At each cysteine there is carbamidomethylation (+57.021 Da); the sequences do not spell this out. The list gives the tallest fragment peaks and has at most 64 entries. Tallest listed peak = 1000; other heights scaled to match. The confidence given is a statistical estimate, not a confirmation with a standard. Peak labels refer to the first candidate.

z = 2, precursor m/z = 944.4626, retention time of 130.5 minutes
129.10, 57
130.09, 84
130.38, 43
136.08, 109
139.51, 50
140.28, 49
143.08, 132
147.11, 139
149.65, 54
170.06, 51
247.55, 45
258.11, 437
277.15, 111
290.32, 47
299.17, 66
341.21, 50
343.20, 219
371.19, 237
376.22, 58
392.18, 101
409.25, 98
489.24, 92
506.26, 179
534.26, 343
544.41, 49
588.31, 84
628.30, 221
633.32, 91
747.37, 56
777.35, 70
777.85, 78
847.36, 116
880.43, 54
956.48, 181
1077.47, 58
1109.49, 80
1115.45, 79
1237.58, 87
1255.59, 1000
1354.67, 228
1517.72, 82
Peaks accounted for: 147.11 y1 +K, 409.25 y3 +YV, 956.48 y7, 1255.59 y10 +PSD, 628.30 y10^2+, 1354.67 y11 +V, 1517.72 y12 +Y, 143.08 b2 +AA, 258.11 b3 +D, 371.19 b4 +L, 534.26 b5 +Y, 633.32 b6 +V, 129.10 y1-H2O, 130.09 y1-NH3, 506.26 y4-H2O, 1237.58 y10-H2O, 343.20 a4, 277.15 internal-LY, 376.22 internal-LYV, 392.18 internal-DLY, 136.08 imm(Y)
Sequence: AADLYVPSDERFDYVK, confident, 99%
Elemental formula: C86H126N20O28
Explained intensity: 77%
Bond coverage: 8 of 15
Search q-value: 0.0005
Source protein: Lipoxygenase (LOC112292633, A9U1H4)
Residues: 305-320
Species: Physcomitrium patens
Order not fixed by the main ion series: P7-D9, E10-D13, Y14-V15

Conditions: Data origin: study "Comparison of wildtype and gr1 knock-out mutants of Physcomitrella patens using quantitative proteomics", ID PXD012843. The analysed material came from Physcomitrium patens. Experimental condition: material: protonema; treatment: high light; time: 1 h; mixed genotypes: wild type background (plastid roGFP2 sensor line) and gr1 knockout. Enzymatic digestion was performed using trypsin. Mass spectrometer: Q Exactive. Fragmentation method: HCD.